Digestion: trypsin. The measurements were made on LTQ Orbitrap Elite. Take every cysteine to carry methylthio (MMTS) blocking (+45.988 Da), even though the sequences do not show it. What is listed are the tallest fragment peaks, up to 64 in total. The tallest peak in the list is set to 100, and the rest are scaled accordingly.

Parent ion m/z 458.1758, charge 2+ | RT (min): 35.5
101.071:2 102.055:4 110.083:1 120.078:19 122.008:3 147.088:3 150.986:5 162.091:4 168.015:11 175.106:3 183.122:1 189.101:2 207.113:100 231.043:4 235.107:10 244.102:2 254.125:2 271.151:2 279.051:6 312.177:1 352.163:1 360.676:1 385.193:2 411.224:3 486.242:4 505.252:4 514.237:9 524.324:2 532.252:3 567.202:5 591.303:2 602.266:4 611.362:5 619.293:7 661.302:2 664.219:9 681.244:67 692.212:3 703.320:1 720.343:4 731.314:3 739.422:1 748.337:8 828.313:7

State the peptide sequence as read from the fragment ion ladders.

The neutral mass calculated from the precursor m/z 458.1758 and charge 2+ is 914.337 Da.

y-ion series, C-terminus onward, starting at 19.018 (water plus a proton):
y1 168.015: +148.997 = C(+45.99)
y(n) 567.202: +399.187 = an unassigned stretch
y(n) 681.244: +114.042 = N
y(n) 828.313: +147.069 = F
From the last y ion up to MH+: 87.03 = S

b ladder (N-terminus first), start = proton (1.007):
b2 235.107: +234.100 = a gap that could be A + Y, or F + S, or H + P
b4 505.252: +270.145 = a gap that could be N + R
b5 619.293: +114.041 = N
b6 748.337: +129.044 = E
From: last b ion; to: whole peptide (MH+ - H2O); difference: 149.00 = C(+45.99)

Between the cleavages of b 505.252 and y 567.202, by the precursor mass: 156.10 = R

The matching peptide is SFNRNEC; 914.337 Da is its calculated mass.

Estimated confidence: secure
Peak labels:
immonium E 102.055
y1 168.015
a2 207.113
b2 235.107
internal NR 271.151
internal NRN 385.193
b4 505.252
internal NRNE 514.237
y4 567.202
a5 591.303
b5-NH3 602.266
b5 619.293
y5-NH3 664.219
y5 681.244
a6 720.343
b6-NH3 731.314
b6 748.337
y6 828.313